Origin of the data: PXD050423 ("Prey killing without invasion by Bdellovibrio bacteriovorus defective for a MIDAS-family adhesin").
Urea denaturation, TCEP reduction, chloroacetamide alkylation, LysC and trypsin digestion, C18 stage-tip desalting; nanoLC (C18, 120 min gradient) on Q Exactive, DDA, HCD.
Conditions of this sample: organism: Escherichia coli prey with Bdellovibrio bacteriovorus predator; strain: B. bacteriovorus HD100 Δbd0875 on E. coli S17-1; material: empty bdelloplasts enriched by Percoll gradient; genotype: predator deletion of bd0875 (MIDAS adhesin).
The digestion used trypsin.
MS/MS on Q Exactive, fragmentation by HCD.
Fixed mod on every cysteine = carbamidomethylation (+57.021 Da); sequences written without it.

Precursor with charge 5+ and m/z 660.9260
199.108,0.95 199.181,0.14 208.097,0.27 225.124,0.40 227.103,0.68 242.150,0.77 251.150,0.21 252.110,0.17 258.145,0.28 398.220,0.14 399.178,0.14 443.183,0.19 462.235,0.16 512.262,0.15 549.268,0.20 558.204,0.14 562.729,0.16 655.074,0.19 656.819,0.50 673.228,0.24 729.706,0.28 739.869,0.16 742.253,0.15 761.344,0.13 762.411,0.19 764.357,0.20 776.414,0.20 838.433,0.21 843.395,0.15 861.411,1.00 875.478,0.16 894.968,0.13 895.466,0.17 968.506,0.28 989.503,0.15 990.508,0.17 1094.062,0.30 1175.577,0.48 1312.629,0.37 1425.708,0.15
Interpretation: IQPETDDDSIGGHFLHLLHGEKPSQSWEK
ID confidence: 90%
Mods: none
Formula: C146H218N40O48
Mass error: +2.7 ppm
Backbone bonds with an ion: 13 of 28
Residues the ladder does not order: I1-Q2, P3-I10, G11-H13, H16-L17, G20-E21, S24-Q25, W27-K29
Assignments: y3 at 462.24, y4 at 549.27, y6 at 764.36, y7 at 861.41, y8 at 989.50, y10 at 1175.58, y11 at 1312.63, y11++ at 656.82, y12 at 1425.71, y14++ at 838.43, y15++ at 894.97, y16++ at 968.51, y19++ at 1094.06, y19+++ at 729.71, b2 at 242.15, y2-H2O at 258.15, y7-H2O at 843.40, b2-NH3 at 225.12, int. PE-CO at 199.11, int. PE at 227.10, int. LH at 251.15, int. GGH at 252.11, int. HFL at 398.22, int. GGHF at 399.18, int. PETDD at 558.20, int. PETDDD at 673.23, y15++ isotope at 895.47, y8 isotope at 990.51